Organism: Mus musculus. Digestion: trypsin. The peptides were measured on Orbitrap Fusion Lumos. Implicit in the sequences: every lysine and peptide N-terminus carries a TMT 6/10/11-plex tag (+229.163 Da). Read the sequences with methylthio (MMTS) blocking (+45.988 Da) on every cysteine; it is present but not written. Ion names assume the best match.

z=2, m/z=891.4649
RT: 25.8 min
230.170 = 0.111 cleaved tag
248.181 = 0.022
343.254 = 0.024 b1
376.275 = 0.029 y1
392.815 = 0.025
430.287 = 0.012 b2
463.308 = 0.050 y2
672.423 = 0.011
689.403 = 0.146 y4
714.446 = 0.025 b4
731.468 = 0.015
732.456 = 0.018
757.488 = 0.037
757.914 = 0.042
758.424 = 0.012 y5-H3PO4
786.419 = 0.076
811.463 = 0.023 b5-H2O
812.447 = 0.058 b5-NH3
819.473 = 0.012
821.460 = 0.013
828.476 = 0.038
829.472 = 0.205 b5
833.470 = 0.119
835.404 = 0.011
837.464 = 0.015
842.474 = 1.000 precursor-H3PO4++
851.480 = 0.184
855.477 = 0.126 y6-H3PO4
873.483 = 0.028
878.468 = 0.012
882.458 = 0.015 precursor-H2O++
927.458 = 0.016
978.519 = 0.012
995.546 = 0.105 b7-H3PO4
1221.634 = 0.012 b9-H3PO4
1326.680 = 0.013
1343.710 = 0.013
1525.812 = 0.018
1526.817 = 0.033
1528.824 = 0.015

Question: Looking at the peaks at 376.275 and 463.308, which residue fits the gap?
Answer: gap=87.033; residue=serine (S); residue mass=87.032

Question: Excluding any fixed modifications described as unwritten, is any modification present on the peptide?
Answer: Yes, as follows: phosphorylation on S7.

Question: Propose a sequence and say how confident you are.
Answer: ISQRDPS[Phospho]PESK, 99%

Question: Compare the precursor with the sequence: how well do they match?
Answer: The calculated m/z is 891.4636, so the error is +1.5 ppm.

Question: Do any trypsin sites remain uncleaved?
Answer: 1 found, after R4.

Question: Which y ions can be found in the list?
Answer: y1, y2 and y4.

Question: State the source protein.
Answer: Polyhomeotic-like protein 3 (Phc3, Q8CHP6), residues 255 to 265.